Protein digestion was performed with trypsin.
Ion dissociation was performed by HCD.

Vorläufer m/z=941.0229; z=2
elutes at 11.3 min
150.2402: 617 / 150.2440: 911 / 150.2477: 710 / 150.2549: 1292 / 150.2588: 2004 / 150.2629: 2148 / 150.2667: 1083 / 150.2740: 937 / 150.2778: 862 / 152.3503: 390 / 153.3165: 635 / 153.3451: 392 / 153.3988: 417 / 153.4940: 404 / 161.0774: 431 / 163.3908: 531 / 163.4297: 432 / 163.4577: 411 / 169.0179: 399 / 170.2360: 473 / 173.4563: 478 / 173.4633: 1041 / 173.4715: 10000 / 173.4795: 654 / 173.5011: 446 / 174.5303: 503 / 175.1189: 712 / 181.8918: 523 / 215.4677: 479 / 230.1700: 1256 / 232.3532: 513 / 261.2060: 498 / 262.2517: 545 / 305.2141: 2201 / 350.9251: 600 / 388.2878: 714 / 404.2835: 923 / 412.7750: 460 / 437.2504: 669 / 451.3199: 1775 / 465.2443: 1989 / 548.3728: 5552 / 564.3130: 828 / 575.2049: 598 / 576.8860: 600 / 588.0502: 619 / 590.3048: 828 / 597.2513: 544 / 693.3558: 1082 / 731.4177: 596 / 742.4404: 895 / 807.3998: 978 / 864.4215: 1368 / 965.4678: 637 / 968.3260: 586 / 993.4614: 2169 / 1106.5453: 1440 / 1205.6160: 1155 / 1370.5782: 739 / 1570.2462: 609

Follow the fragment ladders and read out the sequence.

For precursor m/z 941.0229 and charge 2+: neutral mass 1880.031 Da.

b-ion series, N-terminus onward, starting at 1.007 (a proton):
b1 465.2443: +464.2370 = C(+57.02) with the terminal +304.21
b2 564.3130: +99.0687 = V
b3 693.3558: +129.0428 = E
b4 807.3998: +114.0440 = N
b5 864.4215: +57.0217 = G
b6 993.4614: +129.0399 = E
b7 1106.5453: +113.0839 = L/I
b8 1205.6160: +99.0707 = V
Taking water and the last b ion from MH+ leaves 657.41 = a stretch that the mass alone does not identify

That gives (itraq8)-C(cam)VENGELV[657.41 Da]; these steps do not settle the rest. Mass does not tell L from I, so L stands for either.

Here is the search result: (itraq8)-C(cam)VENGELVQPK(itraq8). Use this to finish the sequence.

657.41: QPK(itraq8), 657.412 by calculation
Peptide mass: 1880.029 Da (calculated).

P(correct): 0.99
Peak annotations: 548.3728 = y2, 305.2141 = cleaved tag, 993.4614 = b6, 465.2443 = b1, 451.3199 = y1, 1106.5453 = b7, 864.4215 = b5, 1205.6160 = b8, 693.3558 = b3, 807.3998 = b4, 564.3130 = b2, 437.2504 = a1, 965.4678 = a6